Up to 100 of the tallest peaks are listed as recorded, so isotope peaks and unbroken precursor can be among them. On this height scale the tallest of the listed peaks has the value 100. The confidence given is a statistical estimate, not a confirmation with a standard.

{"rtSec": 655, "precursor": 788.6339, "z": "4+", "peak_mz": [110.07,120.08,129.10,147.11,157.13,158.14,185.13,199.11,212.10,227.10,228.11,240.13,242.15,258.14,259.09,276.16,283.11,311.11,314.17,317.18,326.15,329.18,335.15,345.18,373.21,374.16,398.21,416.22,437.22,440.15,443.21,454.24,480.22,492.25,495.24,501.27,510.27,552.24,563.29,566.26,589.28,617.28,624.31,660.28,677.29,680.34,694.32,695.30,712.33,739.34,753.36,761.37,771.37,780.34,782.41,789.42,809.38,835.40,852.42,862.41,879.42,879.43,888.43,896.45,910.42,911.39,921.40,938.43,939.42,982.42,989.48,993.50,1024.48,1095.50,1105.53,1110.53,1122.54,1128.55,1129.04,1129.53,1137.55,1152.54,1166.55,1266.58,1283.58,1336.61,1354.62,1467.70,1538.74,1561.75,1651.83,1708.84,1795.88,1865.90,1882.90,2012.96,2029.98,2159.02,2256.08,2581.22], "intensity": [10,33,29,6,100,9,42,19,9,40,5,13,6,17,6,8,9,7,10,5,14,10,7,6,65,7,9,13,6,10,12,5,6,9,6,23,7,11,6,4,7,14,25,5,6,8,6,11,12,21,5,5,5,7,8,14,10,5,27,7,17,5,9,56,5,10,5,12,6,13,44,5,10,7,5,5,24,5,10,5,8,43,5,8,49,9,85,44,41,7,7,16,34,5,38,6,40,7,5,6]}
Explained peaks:
| m/z | ion |
|---|---|
| 147.11 | y1+ |
| 276.16 | y2+ |
| 373.21 | y3+ |
| 510.27 | y4+ |
| 624.31 | y5+ |
| 739.34 | y6+ |
| 852.42 | y7+ |
| 989.48 | y8+ |
| 1152.54 | y9+ |
| 1283.58 | y10+ |
| 1354.62 | y11+ |
| 1467.70 | y12+ |
| 1538.74 | y13+ |
| 1651.83 | y14+ |
| 1708.84 | y15+ |
| 1795.88 | y16+ |
| 1882.90 | y17+ |
| 2029.98 | y18+ |
| 2159.02 | y19+ |
| 2256.08 | y20+ |
| 1128.55 | y20++ |
| 2581.22 | y23+ |
| 185.13 | b2+ |
| 314.17 | b3+ |
| 443.21 | b4+ |
| 782.41 | b7+ |
| 896.45 | b8+ |
| 993.50 | b9+ |
| 1122.54 | b10+ |
| 129.10 | y1-H2O+ |
| 258.14 | y2-H2O+ |
| 492.25 | y4-H2O+ |
| 1336.61 | y11-H2O+ |
| 761.37 | y13-NH3++ |
| 1865.90 | y17-NH3+ |
| 2012.96 | y18-NH3+ |
| 879.42 | b8-NH3+ |
| 1105.53 | b10-NH3+ |
| 157.13 | a2+ |
| 199.11 | int. PE-CO |
| 212.10 | int. PN |
| 227.10 | int. PE |
| 242.15 | int. GLA |
| 259.09 | int. EE |
| 326.15 | int. PNN |
| 329.18 | int. SGLA |
| 345.18 | int. SSGL |
| 454.24 | int. KPNN |
| 480.22 | int. HLDN |
| 552.24 | int. PNNPE |
| 110.07 | imm H |
| 120.08 | imm F |
| 158.14 | a2+ 13C |
| 228.11 | int. PE 13C |
| 1129.04 | y20++ 13C |
Likeliest peptide: ALEEKPNNPEFSSGLAIAMYHLDNHPEK (prob. 0.99)
Chemical formula: C139H211N37O45S; Mass error: -0.5 ppm; Backbone bonds with an ion: 25 of 27; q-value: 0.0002; Measured neutral mass: 3150.506 Da; Order taken from the database: A1-L2, P6-N7

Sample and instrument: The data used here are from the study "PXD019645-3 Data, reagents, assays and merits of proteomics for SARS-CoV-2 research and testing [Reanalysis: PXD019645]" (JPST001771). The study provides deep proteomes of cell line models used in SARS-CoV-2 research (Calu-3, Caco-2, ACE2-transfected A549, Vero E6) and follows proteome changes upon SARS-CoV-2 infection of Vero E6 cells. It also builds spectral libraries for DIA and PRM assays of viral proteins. Sample details: material: cells. Digestion was done with trypsin. MS instrument: Orbitrap Fusion Lumos.